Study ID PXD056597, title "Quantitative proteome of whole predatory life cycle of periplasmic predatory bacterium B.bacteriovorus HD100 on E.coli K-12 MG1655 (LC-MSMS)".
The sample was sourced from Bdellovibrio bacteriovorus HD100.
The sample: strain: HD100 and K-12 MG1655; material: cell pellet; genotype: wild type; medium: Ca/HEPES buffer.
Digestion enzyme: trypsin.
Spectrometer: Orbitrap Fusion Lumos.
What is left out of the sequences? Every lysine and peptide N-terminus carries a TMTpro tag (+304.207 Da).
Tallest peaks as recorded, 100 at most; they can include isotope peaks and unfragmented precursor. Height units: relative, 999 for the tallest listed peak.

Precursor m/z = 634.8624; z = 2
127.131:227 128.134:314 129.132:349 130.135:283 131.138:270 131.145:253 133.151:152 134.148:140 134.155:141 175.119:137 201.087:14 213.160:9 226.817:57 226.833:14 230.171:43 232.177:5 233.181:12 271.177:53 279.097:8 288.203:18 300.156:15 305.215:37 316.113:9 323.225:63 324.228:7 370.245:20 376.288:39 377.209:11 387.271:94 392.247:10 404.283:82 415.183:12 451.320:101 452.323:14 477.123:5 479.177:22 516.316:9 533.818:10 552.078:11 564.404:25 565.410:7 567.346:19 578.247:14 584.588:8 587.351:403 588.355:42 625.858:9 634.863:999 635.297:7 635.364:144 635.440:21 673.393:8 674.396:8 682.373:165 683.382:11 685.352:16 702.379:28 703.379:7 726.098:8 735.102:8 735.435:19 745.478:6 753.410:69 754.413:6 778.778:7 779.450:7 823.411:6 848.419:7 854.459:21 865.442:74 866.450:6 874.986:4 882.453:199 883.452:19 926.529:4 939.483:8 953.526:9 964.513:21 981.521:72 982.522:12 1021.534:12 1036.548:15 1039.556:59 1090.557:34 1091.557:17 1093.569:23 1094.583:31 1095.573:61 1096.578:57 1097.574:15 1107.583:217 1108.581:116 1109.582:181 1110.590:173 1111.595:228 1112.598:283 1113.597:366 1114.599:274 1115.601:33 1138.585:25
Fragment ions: 175.119 (y1), 288.203 (y2), 387.271 (y3), 516.316 (y4), 587.351 (y5), 702.379 (y6), 865.442 (y7), 404.283 (b1), 567.346 (b2), 682.373 (b3), 753.410 (b4), 882.453 (b5), 981.521 (b6), 271.177 (y2-NH3), 370.245 (y3-NH3), 685.352 (y6-NH3), 848.419 (y7-NH3), 376.288 (a1), 854.459 (a5), 953.526 (a6), 625.858 (precursor-H2O++), 634.863 (precursor++), 201.087 (internal AE), 213.160 (internal VL), 279.097 (internal YD), 300.156 (internal AEV), 316.113 (internal DAE), 415.183 (internal DAEV), 479.177 (internal YDAE), 305.215 (intact tag), 127.131 (tag reporter), 128.134 (tag reporter), 129.132 (tag reporter), 130.135 (tag reporter), 131.138 (tag reporter), 131.145 (tag reporter), 133.151 (tag reporter), 134.148 (tag reporter), 134.155 (tag reporter), 588.355 (y5 M+1), 635.364 (precursor++ M+1), 683.382 (b3 M+1), 703.379 (y6 M+1), 754.413 (b4 M+1), 866.450 (y7 M+1), 883.452 (b5 M+1), 982.522 (b6 M+1)
Proposed peptide: VYDAEVLR
ID confidence: high
Modified residues: only the fixed ones
Calculated monoisotopic mass: 1267.7097 Da
Error: +0.4 ppm
Explained intensity: 64%
Protein: Outer membrane protein (Bd1408, Q6MN54)